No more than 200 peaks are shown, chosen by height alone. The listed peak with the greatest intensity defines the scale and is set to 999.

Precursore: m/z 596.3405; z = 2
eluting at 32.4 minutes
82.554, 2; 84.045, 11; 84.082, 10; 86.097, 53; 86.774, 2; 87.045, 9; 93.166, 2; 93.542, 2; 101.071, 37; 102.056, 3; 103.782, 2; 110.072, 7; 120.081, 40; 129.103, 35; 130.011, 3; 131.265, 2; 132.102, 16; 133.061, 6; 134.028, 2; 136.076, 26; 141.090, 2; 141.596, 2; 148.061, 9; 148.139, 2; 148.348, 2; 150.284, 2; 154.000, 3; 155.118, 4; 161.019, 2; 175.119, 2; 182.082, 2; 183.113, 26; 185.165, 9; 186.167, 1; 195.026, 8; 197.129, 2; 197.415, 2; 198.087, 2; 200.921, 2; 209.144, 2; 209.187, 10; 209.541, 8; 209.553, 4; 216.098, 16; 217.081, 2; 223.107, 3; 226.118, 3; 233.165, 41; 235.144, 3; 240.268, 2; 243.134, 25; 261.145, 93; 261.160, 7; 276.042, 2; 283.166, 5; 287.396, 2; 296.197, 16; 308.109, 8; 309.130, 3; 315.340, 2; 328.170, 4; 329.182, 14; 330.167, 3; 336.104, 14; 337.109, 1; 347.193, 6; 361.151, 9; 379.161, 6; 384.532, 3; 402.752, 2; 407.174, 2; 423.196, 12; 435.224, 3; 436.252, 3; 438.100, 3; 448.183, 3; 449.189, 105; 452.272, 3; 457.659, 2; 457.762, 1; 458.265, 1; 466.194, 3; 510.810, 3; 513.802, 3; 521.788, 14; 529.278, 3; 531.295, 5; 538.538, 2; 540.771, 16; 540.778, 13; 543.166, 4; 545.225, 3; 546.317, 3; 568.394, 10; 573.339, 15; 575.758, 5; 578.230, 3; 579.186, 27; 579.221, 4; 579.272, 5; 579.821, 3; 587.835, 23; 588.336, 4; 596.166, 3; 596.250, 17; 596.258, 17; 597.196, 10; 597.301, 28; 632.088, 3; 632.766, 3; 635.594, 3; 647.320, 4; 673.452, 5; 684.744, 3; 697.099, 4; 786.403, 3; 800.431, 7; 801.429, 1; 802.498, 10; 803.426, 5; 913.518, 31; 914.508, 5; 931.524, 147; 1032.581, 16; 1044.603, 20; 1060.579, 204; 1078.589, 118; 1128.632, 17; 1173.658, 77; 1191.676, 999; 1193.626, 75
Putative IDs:
  FLKRKEEEL, 0.99
Explained intensity: 64%
From protein: Protein SPT2 homolog (SPTY2D1, Q68D10)
Protein positions: 47-55
Taxon: Homo sapiens
Neutral mass: 1190.666 Da
Order not fixed by the main ion series: none
Identified fragments:
immonium E-H2O 84.045
immonium K-NH3 84.082
immonium L/I 86.097
immonium E 102.056
immonium F 120.081
y1 132.102
a2 233.165
y2-H2O 243.134
y2 261.145
b2 261.160
b7-NH3²⁺ 457.762
y8-H2O²⁺ 513.802
b8-H2O²⁺ 521.788
prec-NH3²⁺ 587.835
prec-NH3²⁺ 13C 588.336
y5 647.320
b5 673.452
y6-NH3 786.403
b6 802.498
y6 803.426
b7-H2O 913.518
b7-NH3 914.508
b7 931.524
a8 1032.581
y8 1044.603
b8 1060.579
prec 1191.676

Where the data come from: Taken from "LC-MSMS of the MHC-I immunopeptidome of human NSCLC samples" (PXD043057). The sample under study is from Homo sapiens. The spectra come from peptides that were not subjected to protease digestion. Note that the instrument was orbitrap.